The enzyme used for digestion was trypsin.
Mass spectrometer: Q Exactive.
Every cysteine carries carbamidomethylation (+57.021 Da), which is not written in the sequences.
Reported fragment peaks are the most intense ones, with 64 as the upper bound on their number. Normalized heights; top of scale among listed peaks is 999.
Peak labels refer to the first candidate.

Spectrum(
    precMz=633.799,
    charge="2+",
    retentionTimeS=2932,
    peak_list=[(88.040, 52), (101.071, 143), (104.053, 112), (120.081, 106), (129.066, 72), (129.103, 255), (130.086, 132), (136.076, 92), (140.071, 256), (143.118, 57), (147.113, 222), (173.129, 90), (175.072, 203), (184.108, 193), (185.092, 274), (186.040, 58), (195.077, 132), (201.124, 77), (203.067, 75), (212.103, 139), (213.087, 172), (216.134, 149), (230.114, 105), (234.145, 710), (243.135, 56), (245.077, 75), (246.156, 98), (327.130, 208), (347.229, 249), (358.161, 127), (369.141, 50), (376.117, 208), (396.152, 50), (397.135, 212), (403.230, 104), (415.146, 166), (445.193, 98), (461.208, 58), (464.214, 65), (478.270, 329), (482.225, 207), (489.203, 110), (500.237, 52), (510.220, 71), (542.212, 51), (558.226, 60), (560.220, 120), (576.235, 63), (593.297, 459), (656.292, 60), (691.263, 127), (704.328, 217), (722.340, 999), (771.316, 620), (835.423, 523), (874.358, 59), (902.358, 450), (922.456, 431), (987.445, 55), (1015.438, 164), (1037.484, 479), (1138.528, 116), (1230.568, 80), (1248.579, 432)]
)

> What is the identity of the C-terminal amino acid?
Lysine, K.

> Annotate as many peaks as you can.
147.113 is y1, 234.145 is y2, 347.229 is y3, 478.270 is y4, 593.297 is y5, 722.340 is y6, 835.423 is y7, 922.456 is y8, 1037.484 is y9, 1138.528 is y10, 230.114 is b2, 129.103 is y1-H2O, 130.086 is y1-NH3, 216.134 is y2-H2O, 704.328 is y6-H2O, 212.103 is b2-H2O, 213.087 is b2-NH3, 327.130 is b3-H2O, 415.146 is b4-NH3, 656.292 is b6-H2O, 771.316 is b7-H2O, 902.358 is b8-H2O, 1015.438 is b9-H2O, 101.071 is a1, 173.129 is int. SI-CO, 175.072 is int. N[Deamidated]S-CO, 201.124 is int. SI, 203.067 is int. N[Deamidated]S, 243.135 is int. IE, 245.077 is int. ED, 358.161 is int. IED, 376.117 is int. EDM, 445.193 is int. N[Deamidated]SIE, 489.203 is int. IEDM, 88.040 is imm D, 104.053 is imm M

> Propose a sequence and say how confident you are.
QTN[Deamidated]SIEDMISK
How sure: 99%
Other candidates: none in contention

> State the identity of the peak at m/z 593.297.
The signal at m/z 593.297 corresponds to y5, namely the last 5 residues (DMISK), charge 1+.